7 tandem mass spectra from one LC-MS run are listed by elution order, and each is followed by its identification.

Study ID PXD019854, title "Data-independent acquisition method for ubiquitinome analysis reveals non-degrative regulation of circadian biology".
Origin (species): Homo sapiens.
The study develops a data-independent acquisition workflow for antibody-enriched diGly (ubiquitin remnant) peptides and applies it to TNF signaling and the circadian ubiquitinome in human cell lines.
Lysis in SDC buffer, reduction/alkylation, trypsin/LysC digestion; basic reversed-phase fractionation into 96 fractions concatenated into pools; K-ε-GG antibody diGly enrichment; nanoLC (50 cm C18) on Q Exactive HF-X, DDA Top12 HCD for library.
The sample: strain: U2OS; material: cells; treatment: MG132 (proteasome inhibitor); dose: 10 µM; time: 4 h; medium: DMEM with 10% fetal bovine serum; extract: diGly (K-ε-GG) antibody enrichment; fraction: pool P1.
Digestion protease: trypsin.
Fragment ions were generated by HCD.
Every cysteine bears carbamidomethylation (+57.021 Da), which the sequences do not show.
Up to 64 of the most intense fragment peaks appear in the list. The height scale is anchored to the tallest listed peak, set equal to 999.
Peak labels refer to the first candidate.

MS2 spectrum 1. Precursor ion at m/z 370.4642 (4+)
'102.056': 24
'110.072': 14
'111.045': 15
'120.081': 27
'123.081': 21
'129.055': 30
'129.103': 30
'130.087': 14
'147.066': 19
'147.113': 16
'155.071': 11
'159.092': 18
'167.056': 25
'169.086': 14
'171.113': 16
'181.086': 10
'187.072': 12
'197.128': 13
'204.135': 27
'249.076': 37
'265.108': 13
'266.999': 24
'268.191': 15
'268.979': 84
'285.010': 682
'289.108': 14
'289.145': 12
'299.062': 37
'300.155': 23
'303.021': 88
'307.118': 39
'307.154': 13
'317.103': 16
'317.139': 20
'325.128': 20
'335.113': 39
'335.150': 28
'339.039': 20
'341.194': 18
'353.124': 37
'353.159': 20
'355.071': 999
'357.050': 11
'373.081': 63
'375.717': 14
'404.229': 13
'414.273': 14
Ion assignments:
147.113,y1+
204.135,y2+
341.194,y3+
171.113,b2+
300.155,b3+
129.103,y1-H2O+
130.087,y1-NH3+
404.229,y6-NH3++
102.056,Imm-E
110.072,Imm-H
Possible sequences: {"LGELELQLK(gg)HGK": 0.90}
Elemental formula: C65H111N19O20 | Protein match: Focadhesin (FOCAD, Q5VW36)

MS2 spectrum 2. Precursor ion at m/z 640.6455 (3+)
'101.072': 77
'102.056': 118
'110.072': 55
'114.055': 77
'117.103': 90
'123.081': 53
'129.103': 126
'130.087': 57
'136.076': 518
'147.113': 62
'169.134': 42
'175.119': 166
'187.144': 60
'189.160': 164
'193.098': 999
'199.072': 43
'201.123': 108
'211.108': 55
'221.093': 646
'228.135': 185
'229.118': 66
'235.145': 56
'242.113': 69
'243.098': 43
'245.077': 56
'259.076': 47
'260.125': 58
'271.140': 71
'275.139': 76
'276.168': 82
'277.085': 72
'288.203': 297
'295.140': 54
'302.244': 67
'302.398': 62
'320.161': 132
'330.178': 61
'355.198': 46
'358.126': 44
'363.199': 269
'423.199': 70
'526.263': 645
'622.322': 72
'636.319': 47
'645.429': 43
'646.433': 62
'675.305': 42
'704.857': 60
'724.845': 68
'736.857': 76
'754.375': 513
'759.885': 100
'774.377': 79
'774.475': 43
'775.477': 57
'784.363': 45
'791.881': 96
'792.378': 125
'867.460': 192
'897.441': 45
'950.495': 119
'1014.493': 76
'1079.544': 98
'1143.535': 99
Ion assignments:
175.119,y1+
276.168,y2+
363.199,y3+
526.263,y4+
754.375,y6+
867.460,y7+
1014.493,y8+
1143.535,y9+
736.857,y11++
221.093,b2+
320.161,b3+
622.322,y5-NH3+
950.495,y8-CH4SO+
1079.544,y9-CH4SO+
704.857,y11-CH4SO++
791.881,y12-H2O++
792.378,y12-NH3++
193.098,a2+
201.123,int. ID-CO
228.135,int. VQ
229.118,int. ID
259.076,int. EM(ox)-H2O
277.085,int. EM(ox)
330.178,int. SK(gg)
101.072,Imm-Q
102.056,Imm-E
136.076,Imm-Y
Possible sequences: {"GYVQSK(gg)EM(ox)IDIYSTR": 0.99}
Elemental formula: C82H130N22O29S | Protein match: 26S proteasome non-ATPase regulatory subunit 3 (PSMD3, O43242)

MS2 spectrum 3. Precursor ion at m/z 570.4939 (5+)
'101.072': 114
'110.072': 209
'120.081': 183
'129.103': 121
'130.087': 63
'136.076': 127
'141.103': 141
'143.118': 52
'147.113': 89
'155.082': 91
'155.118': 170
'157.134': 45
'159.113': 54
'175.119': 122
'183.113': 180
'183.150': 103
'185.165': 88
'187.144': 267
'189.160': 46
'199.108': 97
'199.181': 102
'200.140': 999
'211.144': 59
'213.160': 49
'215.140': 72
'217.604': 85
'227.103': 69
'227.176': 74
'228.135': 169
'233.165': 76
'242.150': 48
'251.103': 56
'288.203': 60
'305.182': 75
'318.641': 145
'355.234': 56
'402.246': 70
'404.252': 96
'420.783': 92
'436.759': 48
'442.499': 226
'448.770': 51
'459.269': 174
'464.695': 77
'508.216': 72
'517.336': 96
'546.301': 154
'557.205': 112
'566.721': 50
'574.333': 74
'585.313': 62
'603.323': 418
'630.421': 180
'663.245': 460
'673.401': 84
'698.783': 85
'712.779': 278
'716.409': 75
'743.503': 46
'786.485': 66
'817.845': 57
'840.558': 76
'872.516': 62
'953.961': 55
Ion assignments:
175.119,y1+
288.203,y2+
402.246,y3+
459.269,y4+
546.301,y5+
603.323,y6+
716.409,y7+
228.135,b2+
585.313,y6-H2O+
200.140,a2+
508.216,int. PEGSH
101.072,Imm-Q
110.072,Imm-H
136.076,Imm-Y
Possible sequences: {"NIPEGSHQYELLK(gg)HAEATLGSGNLR": 0.90}
Elemental formula: C122H194N38O41

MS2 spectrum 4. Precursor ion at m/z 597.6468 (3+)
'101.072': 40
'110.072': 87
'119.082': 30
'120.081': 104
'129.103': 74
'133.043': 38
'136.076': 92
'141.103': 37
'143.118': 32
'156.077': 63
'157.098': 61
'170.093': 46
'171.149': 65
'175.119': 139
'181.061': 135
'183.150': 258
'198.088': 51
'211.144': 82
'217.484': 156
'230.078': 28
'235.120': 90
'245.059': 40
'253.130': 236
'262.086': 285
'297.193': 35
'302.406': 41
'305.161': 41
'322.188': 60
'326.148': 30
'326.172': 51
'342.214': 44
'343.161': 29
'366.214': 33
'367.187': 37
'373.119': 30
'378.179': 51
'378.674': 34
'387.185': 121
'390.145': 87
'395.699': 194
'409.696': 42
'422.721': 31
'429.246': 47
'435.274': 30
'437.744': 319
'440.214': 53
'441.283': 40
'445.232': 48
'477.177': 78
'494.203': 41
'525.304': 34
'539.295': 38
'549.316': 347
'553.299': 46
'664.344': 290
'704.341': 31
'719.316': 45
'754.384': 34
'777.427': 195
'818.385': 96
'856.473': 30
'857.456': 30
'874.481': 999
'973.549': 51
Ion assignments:
175.119,y1+
322.188,y2+
435.274,y3+
549.316,y4+
664.344,y5+
777.427,y6+
874.481,y7+
437.744,y7++
973.549,y8+
262.086,b2+
390.145,b3+
477.177,b4+
719.316,b5+
818.385,b6+
409.696,b6++
305.161,y2-NH3+
856.473,y7-H2O+
857.456,y7-NH3+
198.088,b2-CH4SO+
245.059,b2-NH3+
326.148,b3-CH4SO+
373.119,b3-NH3+
754.384,b6-CH4SO+
183.150,int. PL-CO
211.144,int. PL
230.078,int. DN
326.172,int. PLD
342.214,int. K(gg)V
343.161,int. LDN
429.246,int. SK(gg)V
440.214,int. PLDN
441.283,int. K(gg)VV
553.299,int. PLDNI
101.072,Imm-Q
120.081,Imm-F
Possible sequences: {"NM(ox)QSK(gg)VVPLDNIFR": 0.99}
Elemental formula: C77H127N23O24S | Protein match: Peroxisomal ATPase PEX1 (PEX1, O43933)

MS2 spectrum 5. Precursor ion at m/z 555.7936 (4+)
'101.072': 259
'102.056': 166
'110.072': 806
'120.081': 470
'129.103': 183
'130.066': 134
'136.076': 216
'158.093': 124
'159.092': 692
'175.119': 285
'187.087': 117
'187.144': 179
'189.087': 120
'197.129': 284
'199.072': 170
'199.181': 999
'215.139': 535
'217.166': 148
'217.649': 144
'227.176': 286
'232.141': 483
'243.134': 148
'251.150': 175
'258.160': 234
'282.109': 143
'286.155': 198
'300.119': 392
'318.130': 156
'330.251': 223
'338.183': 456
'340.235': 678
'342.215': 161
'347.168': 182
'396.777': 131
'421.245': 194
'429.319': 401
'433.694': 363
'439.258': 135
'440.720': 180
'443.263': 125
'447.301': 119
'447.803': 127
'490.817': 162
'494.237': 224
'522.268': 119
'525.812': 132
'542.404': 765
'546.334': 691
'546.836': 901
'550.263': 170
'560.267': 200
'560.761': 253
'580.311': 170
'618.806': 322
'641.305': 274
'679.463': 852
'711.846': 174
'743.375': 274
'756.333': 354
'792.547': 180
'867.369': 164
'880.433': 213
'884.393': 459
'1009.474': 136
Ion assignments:
175.119,y1+
338.183,y2+
580.311,y4+
743.375,y5+
880.433,y6+
440.720,y6++
1009.474,y7+
618.806,y9++
711.846,y10++
243.134,b2+
158.093,y1-NH3+
560.267,y8-H2O++
560.761,y8-NH3++
439.258,b4-H2O+
102.056,a1+
215.139,a2+
443.263,int. TK(gg)V
494.237,int. VQEH
101.072,Imm-Q
110.072,Imm-H
136.076,Imm-Y
159.092,Imm-W
Possible sequences: {"ELLTK(gg)VWVQEHYLEYR": 0.99}
Elemental formula: C103H154N26O29 | Protein match: Melanoma-associated antigen C1 (MAGEC1, O60732)

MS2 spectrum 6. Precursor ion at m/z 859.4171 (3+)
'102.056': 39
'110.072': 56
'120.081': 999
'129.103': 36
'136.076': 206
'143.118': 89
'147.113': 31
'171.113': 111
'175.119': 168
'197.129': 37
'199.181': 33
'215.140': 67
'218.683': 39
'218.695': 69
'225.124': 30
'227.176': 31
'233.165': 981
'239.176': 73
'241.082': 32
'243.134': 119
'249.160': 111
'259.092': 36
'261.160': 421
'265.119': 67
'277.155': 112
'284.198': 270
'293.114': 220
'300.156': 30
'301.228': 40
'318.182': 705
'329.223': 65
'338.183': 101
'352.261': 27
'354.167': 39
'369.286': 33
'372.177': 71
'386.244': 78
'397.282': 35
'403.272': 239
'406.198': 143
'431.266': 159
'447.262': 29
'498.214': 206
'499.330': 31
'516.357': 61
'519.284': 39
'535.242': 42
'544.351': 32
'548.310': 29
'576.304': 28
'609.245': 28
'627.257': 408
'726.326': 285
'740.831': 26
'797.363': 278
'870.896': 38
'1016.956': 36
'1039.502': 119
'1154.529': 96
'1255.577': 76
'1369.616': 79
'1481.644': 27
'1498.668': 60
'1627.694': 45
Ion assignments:
175.119,y1+
338.183,y2+
498.214,y3+
627.257,y4+
726.326,y5+
797.363,y6+
1039.502,y7+
1154.529,y8+
1255.577,y9+
1369.616,y10+
1498.668,y11+
1627.694,y12+
870.896,y13++
1016.956,y15++
261.160,b2+
318.182,b3+
431.266,b4+
544.351,b5+
609.245,y4-H2O+
1481.644,y11-NH3+
740.831,y11-H2O++
233.165,a2+
403.272,a4+
516.357,a5+
143.118,int. LG-CO
171.113,int. LG
199.181,int. LL-CO
215.140,int. EL-CO
225.124,int. EL-H2O
227.176,int. LL
241.082,int. EE-H2O
243.134,int. EL
249.160,int. LY-CO
259.092,int. EE
265.119,int. YE-CO
277.155,int. LY
284.198,int. LGL
293.114,int. YE
300.156,int. AVE
354.167,int. ELE-H2O
372.177,int. ELE
397.282,int. LGLL
406.198,int. LYE
447.262,int. GLLY
519.284,int. LLYE
535.242,int. YELE
102.056,Imm-E
120.081,Imm-F
136.076,Imm-Y
Possible sequences: {"FLGLLYELEENTDK(gg)AVECYR": 0.99}
Elemental formula: C114H174N28O38S | Protein match: E3 SUMO-protein ligase RanBP2 (RANBP2, P49792)

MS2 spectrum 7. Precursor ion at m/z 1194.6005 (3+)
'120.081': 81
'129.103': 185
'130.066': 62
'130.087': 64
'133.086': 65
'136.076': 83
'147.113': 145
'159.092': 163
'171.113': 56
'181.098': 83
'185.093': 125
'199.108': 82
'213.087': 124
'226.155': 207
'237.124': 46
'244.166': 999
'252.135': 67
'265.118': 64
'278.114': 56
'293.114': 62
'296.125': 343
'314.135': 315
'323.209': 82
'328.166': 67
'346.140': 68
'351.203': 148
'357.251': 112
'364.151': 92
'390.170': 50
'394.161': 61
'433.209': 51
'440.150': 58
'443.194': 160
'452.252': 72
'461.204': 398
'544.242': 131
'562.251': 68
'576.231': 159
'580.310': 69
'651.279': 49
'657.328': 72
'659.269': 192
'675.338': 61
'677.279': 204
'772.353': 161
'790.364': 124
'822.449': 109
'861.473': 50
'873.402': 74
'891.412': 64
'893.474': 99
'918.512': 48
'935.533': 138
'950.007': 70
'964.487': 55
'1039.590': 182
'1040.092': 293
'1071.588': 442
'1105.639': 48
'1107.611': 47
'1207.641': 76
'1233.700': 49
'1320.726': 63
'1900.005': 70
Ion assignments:
147.113,y1+
244.166,y2+
357.251,y3+
1207.641,y10+
1320.726,y11+
1071.588,y18++
213.087,b2+
314.135,b3+
461.204,b4+
576.231,b5+
677.279,b6+
790.364,b7+
891.412,b8+
129.103,y1-H2O+
130.087,y1-NH3+
226.155,y2-H2O+
1039.590,y18-CH4SO++
296.125,b3-H2O+
443.194,b4-H2O+
659.269,b6-H2O+
772.353,b7-H2O+
873.402,b8-H2O+
185.093,a2+
433.209,a4+
171.113,int. LG
181.098,int. PT-H2O
199.108,int. PT
237.124,int. TY-CO
252.135,int. PPG
265.118,int. TY
293.114,int. YE
346.140,int. TFD-H2O
351.203,int. PPGV
364.151,int. TFD
390.170,int. M(ox)EL
394.161,int. TYE
440.150,int. YM(ox)E
452.252,int. PPGVT
562.251,int. PTFDT
580.310,int. PPGVTQ
675.338,int. PTFDTI
120.081,Imm-F
136.076,Imm-Y
159.092,Imm-W
1040.092,y18-CH4SO++ iso1
Possible sequences: {"DPTFDTITYEWAPPGVTQK(gg)LGLQYM(ox)ELIPK": 0.90}
Elemental formula: C165H249N37O50S | Protein match: LIM and cysteine-rich domains protein 1 (LMCD1, Q9NZU5)